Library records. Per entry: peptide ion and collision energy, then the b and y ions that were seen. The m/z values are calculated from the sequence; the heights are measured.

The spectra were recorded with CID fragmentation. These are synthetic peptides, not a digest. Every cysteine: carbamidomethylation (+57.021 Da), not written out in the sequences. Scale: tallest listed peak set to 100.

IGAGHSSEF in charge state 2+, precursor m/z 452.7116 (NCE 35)
739.337 / 100 = b8
166.086 / 50 = y1
791.332 / 40 = y8
734.310 / 24 = y7
370.172 / 19 = b8 2+
436.230 / 15 = b5
610.294 / 12 = b7
171.113 / 11 = b2
663.273 / 7 = y6
523.262 / 6 = b6
295.129 / 4 = y2
367.659 / 4 = y7 2+
382.161 / 3 = y3
396.170 / 3 = y8 2+
469.193 / 3 = y4
242.150 / 2 = b3
606.252 / 1 = y5

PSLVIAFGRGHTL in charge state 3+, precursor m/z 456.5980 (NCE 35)
592.351 / 100 = y11 2+
635.867 / 55 = y12 2+
486.275 / 32 = y9 2+
568.322 / 32 = b11 2+
535.809 / 27 = y10 2+
583.331 / 27 = y5
397.245 / 19 = b4
185.092 / 18 = b2
640.353 / 18 = y6
429.733 / 15 = y8 2+
233.150 / 11 = y2
618.846 / 8 = b12 2+
787.421 / 8 = y7
858.458 / 8 = y8
298.176 / 7 = b3
394.214 / 7 = y7 2+
427.230 / 7 = y4
510.329 / 5 = b5
581.366 / 5 = b6
370.208 / 4 = y3
971.542 / 3 = y9

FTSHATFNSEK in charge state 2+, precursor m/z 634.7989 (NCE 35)
510.741 / 100 = y9 2+
796.384 / 78 = y7
725.346 / 55 = y6
467.225 / 43 = y8 2+
561.265 / 32 = y10 2+
544.251 / 30 = b5
1020.474 / 28 = y9
933.442 / 23 = y8
1122.485 / 17 = b10
624.299 / 16 = y5
473.214 / 15 = b4
906.410 / 11 = b8
477.230 / 8 = y4
363.187 / 7 = y3
993.442 / 7 = b9
792.367 / 6 = b7
249.123 / 5 = b2
645.299 / 5 = b6
1121.522 / 3 = y10
276.155 / 2 = y2
336.155 / 2 = b3

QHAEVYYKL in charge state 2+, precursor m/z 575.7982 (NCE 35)
885.472 / 100 = y7
586.324 / 92 = y4
891.400 / 54 = b7
685.392 / 52 = y5
260.197 / 51 = y2
423.260 / 48 = y3
510.251 / 32 = b8 2+
814.435 / 32 = y6
511.769 / 20 = y8 2+
728.336 / 17 = b6
266.125 / 12 = b2
337.162 / 5 = b3
565.273 / 5 = b5
293.665 / 3 = y4 2+
446.203 / 3 = b7 2+
466.204 / 3 = b4
1019.495 / 3 = b8

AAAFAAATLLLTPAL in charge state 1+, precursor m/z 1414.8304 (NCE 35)
1115.646 / 100 = b12
1014.598 / 24 = b11
901.514 / 15 = b10
1283.736 / 5 = b14
788.430 / 4 = b9

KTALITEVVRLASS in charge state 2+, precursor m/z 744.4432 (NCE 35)
648.406 / 100 = b12 2+
961.531 / 97 = y9
691.922 / 65 = b13 2+
1074.615 / 44 = y10
612.887 / 25 = b11 2+
527.355 / 24 = b5
533.304 / 24 = y5
860.484 / 23 = y8
632.373 / 22 = y6
1359.784 / 21 = y13
1258.737 / 20 = y12
556.345 / 18 = b10 2+
731.441 / 18 = y7
955.582 / 15 = b9
856.514 / 14 = b8
1187.699 / 12 = y11
414.271 / 7 = b4
628.403 / 7 = b6
1111.683 / 7 = b10
757.445 / 5 = b7
1295.805 / 4 = b12
230.150 / 2 = b2
629.872 / 2 = y12 2+
1224.767 / 2 = b11
301.187 / 1 = b3
377.203 / 1 = y4
481.269 / 1 = y9 2+

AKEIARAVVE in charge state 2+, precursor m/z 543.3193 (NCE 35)
469.793 / 100 = b9 2+
886.499 / 69 = y8
839.510 / 52 = b8
420.259 / 35 = b8 2+
757.457 / 32 = y7
644.373 / 27 = y6
247.129 / 17 = y2
938.578 / 14 = b9
200.139 / 11 = b2
329.182 / 10 = b3
507.801 / 9 = y9 2+
573.336 / 8 = y5
442.266 / 7 = b4
669.404 / 7 = b6
740.441 / 7 = b7
513.303 / 5 = b5
335.206 / 2 = b6 2+
370.724 / 2 = b7 2+
417.234 / 1 = y4

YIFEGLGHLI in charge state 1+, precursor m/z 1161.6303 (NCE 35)
1030.536 / 100 = b9
917.452 / 59 = b8
885.483 / 11 = y8
609.372 / 9 = y6
439.266 / 4 = y4
382.245 / 3 = y3
738.414 / 3 = y7
552.350 / 2 = y5
723.371 / 2 = b6
780.393 / 2 = b7
610.287 / 1 = b5

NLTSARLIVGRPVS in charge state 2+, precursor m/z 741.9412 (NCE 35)
591.359 / 100 = b11 2+
689.420 / 48 = b13 2+
577.854 / 26 = y11 2+
968.589 / 25 = b9
840.530 / 24 = y8
614.362 / 20 = y6
515.294 / 19 = y5
869.520 / 18 = b8
727.446 / 16 = y7
643.352 / 13 = b6
639.886 / 11 = b12 2+
1025.610 / 11 = b10
302.171 / 8 = y3
534.338 / 5 = y10 2+
628.378 / 5 = y12 2+
684.920 / 5 = y13 2+
756.436 / 4 = b7
228.134 / 3 = b2
458.272 / 3 = y4
1181.711 / 3 = b11
329.182 / 2 = b3
498.819 / 2 = y9 2+

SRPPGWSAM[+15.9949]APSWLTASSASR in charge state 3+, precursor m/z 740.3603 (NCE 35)
770.872 / 100 = b14 2+
679.337 / 80 = y7
529.248 / 63 = b10 2+
714.330 / 54 = b13 2+
581.796 / 44 = y11 2+
507.252 / 41 = y5
821.396 / 39 = b15 2+
856.914 / 38 = b16 2+
578.289 / 36 = y6
900.430 / 34 = b17 2+
792.421 / 33 = y8
988.470 / 33 = y19 2+
1057.488 / 28 = b10
1162.585 / 27 = y11
621.290 / 24 = b12 2+
979.465 / 24 = b19 2+
617.315 / 21 = y12 2+
420.220 / 19 = y4
726.351 / 15 = y14 2+
986.451 / 14 = b9
681.347 / 13 = b6
690.832 / 12 = y13 2+
978.500 / 12 = y9
839.416 / 11 = b8
891.417 / 9 = y17 2+
577.774 / 8 = b11 2+
493.729 / 7 = b9 2+
769.867 / 7 = y15 2+
768.379 / 6 = b7
333.188 / 5 = y3
939.944 / 5 = y18 2+
943.946 / 5 = b18 2+
1022.981 / 5 = b20 2+
1065.532 / 5 = y10
489.754 / 4 = y9 2+
862.907 / 4 = y16 2+
1233.622 / 4 = y12
244.140 / 3 = b2
262.151 / 3 = y2
438.246 / 3 = b4
495.267 / 3 = b5
1066.521 / 3 = y20 2+
341.193 / 2 = b3
533.270 / 2 = y10 2+
1241.573 / 2 = b12
1380.658 / 2 = y13
340.172 / 1 = y7 2+

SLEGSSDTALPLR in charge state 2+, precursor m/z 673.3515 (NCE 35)
385.256 / 100 = y3
961.447 / 44 = b10
498.340 / 31 = y4
573.293 / 31 = y11 2+
1016.537 / 21 = y10
872.484 / 17 = y8
848.363 / 13 = b9
569.377 / 11 = y5
785.452 / 11 = y7
1145.580 / 9 = y11
959.516 / 7 = y9
777.326 / 5 = b8
629.836 / 4 = y12 2+
201.123 / 3 = b2
330.166 / 3 = b3
474.219 / 3 = b5
387.187 / 2 = b4
561.251 / 2 = b6
1171.584 / 2 = b12

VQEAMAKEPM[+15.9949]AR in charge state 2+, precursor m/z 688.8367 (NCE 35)
490.244 / 100 = y4
619.287 / 89 = y5
818.419 / 83 = y7
747.382 / 78 = y6
887.429 / 78 = b8
575.273 / 67 = y10 2+
949.459 / 50 = y8
510.752 / 44 = y9 2+
630.292 / 44 = b6
1149.539 / 39 = y10
639.302 / 33 = y11 2+
1020.497 / 28 = y9
357.177 / 17 = b3
428.214 / 17 = b4
559.254 / 17 = b5
566.262 / 17 = b10 2+
228.134 / 11 = b2
758.387 / 11 = b7
601.781 / 6 = b11 2+

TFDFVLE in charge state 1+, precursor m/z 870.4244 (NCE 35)
723.371 / 100 = b6
610.287 / 90 = b5
511.219 / 15 = b4
622.308 / 11 = y5
364.150 / 10 = b3
360.213 / 4 = y3
507.281 / 3 = y4